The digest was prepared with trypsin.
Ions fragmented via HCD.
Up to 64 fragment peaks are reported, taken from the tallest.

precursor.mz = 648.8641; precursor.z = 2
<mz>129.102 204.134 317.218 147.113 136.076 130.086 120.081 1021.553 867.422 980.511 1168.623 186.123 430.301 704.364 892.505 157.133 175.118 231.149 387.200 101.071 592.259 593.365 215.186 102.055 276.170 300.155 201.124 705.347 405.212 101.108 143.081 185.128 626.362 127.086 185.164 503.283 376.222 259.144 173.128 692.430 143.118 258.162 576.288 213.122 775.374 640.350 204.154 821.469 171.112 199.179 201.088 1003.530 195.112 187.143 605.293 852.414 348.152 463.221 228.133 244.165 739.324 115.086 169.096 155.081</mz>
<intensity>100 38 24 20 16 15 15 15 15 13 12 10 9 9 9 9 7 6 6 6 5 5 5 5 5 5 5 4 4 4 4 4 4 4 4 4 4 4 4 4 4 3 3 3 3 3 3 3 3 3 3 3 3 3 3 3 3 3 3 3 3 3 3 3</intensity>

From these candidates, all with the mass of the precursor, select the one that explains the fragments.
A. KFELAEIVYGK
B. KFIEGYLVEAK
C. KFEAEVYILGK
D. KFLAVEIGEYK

KFEAEVYILGK, option C. The counts of b and y ions that match are 7 for A, 4 for B, 16 for C and 4 for D.

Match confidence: 99%
Peak assignments: y1 at 147.113; y2 at 204.134; y3 at 317.218; y4 at 430.301; y5 at 593.365; y6 at 692.430; y7 at 821.469; y8 at 892.505; y9 at 1021.553; y10 at 1168.623; b2 at 276.170; b3 at 405.212; b5 at 605.293; b6 at 704.364; b7 at 867.422; b8 at 980.511; y1-H2O at 129.102; y1-NH3 at 130.086; y2-H2O at 186.123; b2-H2O at 258.162; b2-NH3 at 259.144; b3-H2O at 387.200; a1 at 101.108; prec-NH3²⁺ at 640.350; internal LG-CO at 143.118; internal LG at 171.112; internal EA at 201.088; internal AEV at 300.155; internal FEA at 348.152; internal VYI at 376.222; internal AEVY at 463.221; imm(E) at 102.055; imm(F) at 120.081; imm(Y) at 136.076